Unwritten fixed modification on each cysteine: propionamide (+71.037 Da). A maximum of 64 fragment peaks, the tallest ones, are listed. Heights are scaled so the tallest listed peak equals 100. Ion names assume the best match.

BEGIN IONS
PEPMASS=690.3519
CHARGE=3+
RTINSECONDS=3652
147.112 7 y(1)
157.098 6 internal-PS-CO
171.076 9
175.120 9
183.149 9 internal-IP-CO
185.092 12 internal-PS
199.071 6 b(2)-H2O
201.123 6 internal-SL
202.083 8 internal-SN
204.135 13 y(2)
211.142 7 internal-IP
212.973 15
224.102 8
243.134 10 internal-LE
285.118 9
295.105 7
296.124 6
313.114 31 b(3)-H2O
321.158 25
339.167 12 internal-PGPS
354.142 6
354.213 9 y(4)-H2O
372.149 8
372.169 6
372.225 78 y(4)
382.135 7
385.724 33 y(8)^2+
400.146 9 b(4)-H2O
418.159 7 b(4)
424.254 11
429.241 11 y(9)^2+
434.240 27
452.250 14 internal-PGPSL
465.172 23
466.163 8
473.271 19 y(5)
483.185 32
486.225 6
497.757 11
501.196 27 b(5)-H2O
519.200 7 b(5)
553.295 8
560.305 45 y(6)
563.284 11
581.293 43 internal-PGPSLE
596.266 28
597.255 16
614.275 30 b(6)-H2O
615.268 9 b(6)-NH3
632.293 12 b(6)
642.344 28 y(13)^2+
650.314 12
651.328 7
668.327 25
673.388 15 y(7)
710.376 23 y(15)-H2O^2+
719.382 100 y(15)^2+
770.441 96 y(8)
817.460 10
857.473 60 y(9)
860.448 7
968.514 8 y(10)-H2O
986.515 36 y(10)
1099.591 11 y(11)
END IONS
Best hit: ESNSTIPGPSLESPISTPAGK
Confidence: 99%
PTMs: none; Chemical formula: C88H145N23O34; Calculated mass: 2068.0324 Da; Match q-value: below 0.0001; Source protein: Deaminated glutathione amidase (NIT1, Q32LH4); Residues: 178-198; Protein's organism: Bos taurus; Precursor neutral mass: 2068.034 Da

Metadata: Sample source (organism): Bos taurus. Conditions of this sample: strain: German Holstein; material: kidney cortex and medulla; medium: total mixed ration, 15% crude protein. The protease used was trypsin. Spectrometer: Q Exactive HF.